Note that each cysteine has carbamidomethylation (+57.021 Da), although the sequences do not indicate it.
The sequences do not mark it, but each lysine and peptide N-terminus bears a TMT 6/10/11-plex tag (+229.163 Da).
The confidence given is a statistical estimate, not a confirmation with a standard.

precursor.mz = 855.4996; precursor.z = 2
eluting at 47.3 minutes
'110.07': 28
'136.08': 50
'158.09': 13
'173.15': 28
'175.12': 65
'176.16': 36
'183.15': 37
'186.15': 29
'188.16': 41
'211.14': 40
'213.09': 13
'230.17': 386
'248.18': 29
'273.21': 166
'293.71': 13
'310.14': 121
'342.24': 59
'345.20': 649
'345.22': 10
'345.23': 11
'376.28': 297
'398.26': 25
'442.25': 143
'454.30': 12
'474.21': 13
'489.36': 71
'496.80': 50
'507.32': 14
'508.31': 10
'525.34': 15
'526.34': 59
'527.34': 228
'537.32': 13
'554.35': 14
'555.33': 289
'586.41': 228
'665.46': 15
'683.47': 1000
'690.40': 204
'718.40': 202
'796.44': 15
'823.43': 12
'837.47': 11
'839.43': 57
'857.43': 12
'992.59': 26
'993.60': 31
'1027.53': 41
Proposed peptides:
* DPIYPPDPPIK | confident
Mods: only the fixed ones; Elemental formula: C76[13C]8H130N14[15N]2O21; Calculated monoisotopic mass: 1708.9806 Da; Matched intensity: 84%; Bond coverage: 8 of 10; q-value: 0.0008; Neutral mass: 1708.985 Da
Assignments:
Imm-Y	136.08
PI-CO internal	183.15
PI internal	211.14
PD internal	213.09
whole tag	230.17
PPD internal	310.14
b1+	345.20
y1+	376.28
b2+	442.25
y2+	489.36
y7++	496.80
a3+	527.34
b3-H2O+	537.32
b3+	555.33
y3+	586.41
y4-H2O+	665.46
y4+	683.47
a4+	690.40
b4+	718.40
y7+	992.59
y7+ isotope	993.60
b7+	1027.53

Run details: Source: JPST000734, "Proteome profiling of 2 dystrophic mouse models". The sample is from Mus musculus. Proteins were digested with trypsin. The measurements used Q Exactive as the mass spectrometer and HCD for fragmentation.